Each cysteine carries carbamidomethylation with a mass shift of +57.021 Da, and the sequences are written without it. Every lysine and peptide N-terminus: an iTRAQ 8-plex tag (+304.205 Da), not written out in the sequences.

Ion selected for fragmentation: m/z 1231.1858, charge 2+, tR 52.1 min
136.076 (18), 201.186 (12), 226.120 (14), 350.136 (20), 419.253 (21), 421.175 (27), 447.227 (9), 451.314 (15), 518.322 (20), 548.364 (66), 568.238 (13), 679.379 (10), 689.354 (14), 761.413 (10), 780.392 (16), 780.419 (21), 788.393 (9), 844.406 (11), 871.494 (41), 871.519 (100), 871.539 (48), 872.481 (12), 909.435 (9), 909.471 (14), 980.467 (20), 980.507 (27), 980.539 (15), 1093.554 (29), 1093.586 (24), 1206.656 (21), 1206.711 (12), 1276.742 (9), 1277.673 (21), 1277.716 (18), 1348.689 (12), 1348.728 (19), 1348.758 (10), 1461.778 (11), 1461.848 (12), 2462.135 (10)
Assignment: NVFDEAILAALEPPEPK [99%]
Share of listed intensity explained: 46%
Backbone bonds with an ion: 13 of 16
Neutral mass: 2460.357 Da
Stretches of unproven order: F3-D4, P13-E15
What each peak is: {"b1": 419.25, "y1": 451.31, "b2": 518.32, "y2": 548.36, "b4": 780.42, "y5": 871.52, "b5": 909.47, "b6": 980.51, "b7": 1093.59, "b8": 1206.66, "b9": 1277.72, "b10": 1348.73, "b11": 1461.85}

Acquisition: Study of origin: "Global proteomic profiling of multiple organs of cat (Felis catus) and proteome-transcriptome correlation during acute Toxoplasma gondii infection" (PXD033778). Sample species: Felis catus. Experimental condition: time: 7 days post-infection. The digestion used trypsin. The instrument was TripleTOF 5600.